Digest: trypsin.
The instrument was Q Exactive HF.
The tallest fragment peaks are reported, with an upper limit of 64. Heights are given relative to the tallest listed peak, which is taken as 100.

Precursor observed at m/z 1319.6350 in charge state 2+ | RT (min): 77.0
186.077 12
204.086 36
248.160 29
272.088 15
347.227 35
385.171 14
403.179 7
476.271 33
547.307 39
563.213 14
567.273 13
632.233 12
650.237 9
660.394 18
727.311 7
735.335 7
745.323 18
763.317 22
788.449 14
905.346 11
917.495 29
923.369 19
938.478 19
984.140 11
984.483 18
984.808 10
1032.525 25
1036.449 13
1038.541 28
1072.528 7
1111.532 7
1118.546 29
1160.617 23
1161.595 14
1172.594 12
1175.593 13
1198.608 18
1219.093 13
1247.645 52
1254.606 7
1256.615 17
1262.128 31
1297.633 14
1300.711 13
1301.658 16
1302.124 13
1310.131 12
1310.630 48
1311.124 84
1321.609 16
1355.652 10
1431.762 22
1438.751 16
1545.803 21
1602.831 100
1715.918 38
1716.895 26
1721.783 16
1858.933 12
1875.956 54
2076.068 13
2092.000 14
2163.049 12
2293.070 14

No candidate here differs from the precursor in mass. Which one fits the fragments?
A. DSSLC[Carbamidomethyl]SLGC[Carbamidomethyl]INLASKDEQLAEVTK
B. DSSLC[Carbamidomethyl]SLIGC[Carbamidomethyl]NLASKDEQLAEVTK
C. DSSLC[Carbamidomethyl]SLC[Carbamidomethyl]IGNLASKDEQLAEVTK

Which one? C, DSSLC[Carbamidomethyl]SLC[Carbamidomethyl]IGNLASKDEQLAEVTK. Per candidate, the matched b and y ions number 25 for A, 25 for B and 28 for C.

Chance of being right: 0.99
Ion assignments: 1602.831 y15+, 1311.124 parent-NH3++, 1875.956 y17+, 1247.645 y11+, 1310.630 parent-H2O++, 547.307 y5+, 1715.918 y16+, 347.227 y3+, 476.271 y4+, 1262.128 y23++, 917.495 y8+, 248.160 y2+, 1118.546 y20++, 1038.541 y19++, 1032.525 y9+, 1160.617 y10+, 1431.762 y13+, 763.317 b7+, 1545.803 y14+, 938.478 y17++, 923.369 b8+, 745.323 b7-H2O+, 660.394 y6+, 1721.783 b16+, 1301.658 y12-NH3+, 272.088 b3-H2O+, 385.171 b4-H2O+, 563.213 b5+, 788.449 y7+, 2092.000 b19+, 2076.068 y19+, 1036.449 b9+, 632.233 b6-H2O+, 1858.933 y17-NH3+, 905.346 b8-H2O+, 650.237 b6+, 403.179 b4+, 735.335 a7+